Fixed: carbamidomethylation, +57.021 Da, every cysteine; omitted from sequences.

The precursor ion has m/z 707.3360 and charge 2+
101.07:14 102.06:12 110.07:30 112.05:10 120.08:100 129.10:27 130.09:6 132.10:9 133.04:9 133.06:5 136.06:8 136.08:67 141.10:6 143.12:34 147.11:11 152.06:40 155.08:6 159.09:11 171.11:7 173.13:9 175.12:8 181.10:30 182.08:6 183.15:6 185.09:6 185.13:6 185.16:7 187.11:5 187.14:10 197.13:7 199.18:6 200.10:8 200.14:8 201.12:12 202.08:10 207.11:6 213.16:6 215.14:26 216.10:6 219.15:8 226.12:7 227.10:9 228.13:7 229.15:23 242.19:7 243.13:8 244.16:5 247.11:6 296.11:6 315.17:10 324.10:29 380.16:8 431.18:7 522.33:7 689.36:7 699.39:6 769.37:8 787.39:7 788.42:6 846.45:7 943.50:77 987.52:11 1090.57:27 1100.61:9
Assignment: YCFPFGRPEGAL - likely, 75%
Neutral mass: 1412.657 Da
Interpreted peaks: {"102.06": "imm(E)", "120.08": "imm(F)", "132.10": "y1+", "133.04": "imm(C(cam))", "136.08": "imm(Y)", "185.13": "y2-H2O+", "296.11": "a2+", "324.10": "b2+", "699.39": "y7+", "846.45": "y8+", "943.50": "y9+", "1090.57": "y10+"}

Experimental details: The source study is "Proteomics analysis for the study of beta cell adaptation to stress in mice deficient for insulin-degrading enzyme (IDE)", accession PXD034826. This one is from Mus musculus. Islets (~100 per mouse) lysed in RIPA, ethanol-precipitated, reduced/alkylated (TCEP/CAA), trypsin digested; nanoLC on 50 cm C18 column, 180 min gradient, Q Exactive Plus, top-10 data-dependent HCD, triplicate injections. Experimental condition: strain: NOD; material: pancreatic islets. Protease used: trypsin. The peak lists were processed by MaxQuant, which moves fragments of known charge to their 1+ m/z.